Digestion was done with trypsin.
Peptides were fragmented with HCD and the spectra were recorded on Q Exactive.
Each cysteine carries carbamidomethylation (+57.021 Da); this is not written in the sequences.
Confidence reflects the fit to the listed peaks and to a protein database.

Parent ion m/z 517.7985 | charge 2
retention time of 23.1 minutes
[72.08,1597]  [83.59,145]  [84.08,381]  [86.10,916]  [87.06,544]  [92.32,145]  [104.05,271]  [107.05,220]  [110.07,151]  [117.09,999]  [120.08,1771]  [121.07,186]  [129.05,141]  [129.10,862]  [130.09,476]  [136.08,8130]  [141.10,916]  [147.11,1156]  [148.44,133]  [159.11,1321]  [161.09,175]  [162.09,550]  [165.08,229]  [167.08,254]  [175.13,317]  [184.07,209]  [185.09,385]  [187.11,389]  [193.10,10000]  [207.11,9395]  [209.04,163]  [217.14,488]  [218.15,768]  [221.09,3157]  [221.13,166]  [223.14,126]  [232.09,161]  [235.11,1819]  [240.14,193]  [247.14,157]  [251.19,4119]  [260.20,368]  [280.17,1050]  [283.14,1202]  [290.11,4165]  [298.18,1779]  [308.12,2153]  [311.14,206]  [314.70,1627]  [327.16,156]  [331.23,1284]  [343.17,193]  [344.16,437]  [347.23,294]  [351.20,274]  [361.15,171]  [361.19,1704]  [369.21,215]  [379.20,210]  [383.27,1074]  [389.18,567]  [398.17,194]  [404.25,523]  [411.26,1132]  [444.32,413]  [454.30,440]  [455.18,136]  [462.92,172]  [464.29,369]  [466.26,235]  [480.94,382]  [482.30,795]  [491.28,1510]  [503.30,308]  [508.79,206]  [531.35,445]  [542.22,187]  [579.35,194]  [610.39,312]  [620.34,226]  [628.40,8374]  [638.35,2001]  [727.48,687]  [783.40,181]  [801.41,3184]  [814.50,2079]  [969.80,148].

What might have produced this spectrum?
GYSVPSLLAK
Chance of being right: 99%
Next best: n/a

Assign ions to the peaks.
193.10 → a(2)+
628.40 → y(6)+
136.08 → Y immonium
290.11 → b(3)-H2O+
221.09 → b(2)+
308.12 → b(3)+
814.50 → y(8)+
298.18 → int. PSL
314.70 → y(6)++
72.08 → V immonium
159.11 → int. SV-CO
331.23 → y(3)+
147.11 → y(1)+
411.26 → int. PSLL
280.17 → int. PSL-H2O
86.10 → L/I immonium
129.10 → y(1)-H2O+
482.30 → int. PSLLA
218.15 → y(2)+
727.48 → y(7)+
389.18 → b(4)-H2O+
130.09 → y(1)-NH3+
531.35 → y(5)+
444.32 → y(4)+
187.11 → int. SV
185.09 → int. PS
84.08 → K-NH3 immonium
610.39 → y(6)-H2O+
167.08 → int. PS-H2O
508.79 → precursor-H2O++
Likely also present: SFYFSGSLK [z=2] - b(2)+ 235.11, y(2)+ 260.20, y(3)+ 347.23, b(3)+ 398.17, y(4)+ 404.25, y(5)+ 491.28, y(6)+ 638.35, y(7)+ 801.41